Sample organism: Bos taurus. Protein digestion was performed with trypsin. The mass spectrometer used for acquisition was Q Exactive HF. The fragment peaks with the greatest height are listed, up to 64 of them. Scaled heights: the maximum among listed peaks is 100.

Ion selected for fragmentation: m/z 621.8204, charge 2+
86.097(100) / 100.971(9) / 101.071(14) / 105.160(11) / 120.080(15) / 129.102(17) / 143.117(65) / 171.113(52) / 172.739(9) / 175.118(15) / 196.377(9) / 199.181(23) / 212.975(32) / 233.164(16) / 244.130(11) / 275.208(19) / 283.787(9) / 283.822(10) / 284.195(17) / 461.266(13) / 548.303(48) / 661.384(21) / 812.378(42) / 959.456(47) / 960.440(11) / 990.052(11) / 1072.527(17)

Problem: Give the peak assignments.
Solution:
86.097,imm. L/I
120.080,imm. F
129.102,y1-H2O
143.117,a2
171.113,b2
275.208,y2
284.195,b3
461.266,y4
548.303,y5
661.384,y6
812.378,y7
959.456,y8
1072.527,y9

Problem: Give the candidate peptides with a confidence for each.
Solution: AVIFC(+47.98)LSADKK
Certainty: strong
Not ruled out: none

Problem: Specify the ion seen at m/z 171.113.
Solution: m/z: 171.113 | Ion: b2 | Description: the first 2 residues (AV), charge 1+

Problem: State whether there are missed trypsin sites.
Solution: Yes, 1; the enzyme did not cut after K10.

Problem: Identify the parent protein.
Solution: Destrin (DSTN, Q5E9D5), residues 35 to 45.

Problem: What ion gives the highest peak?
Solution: m/z 86.097 represents imm. L/I, namely the immonium ion of leucine or isoleucine.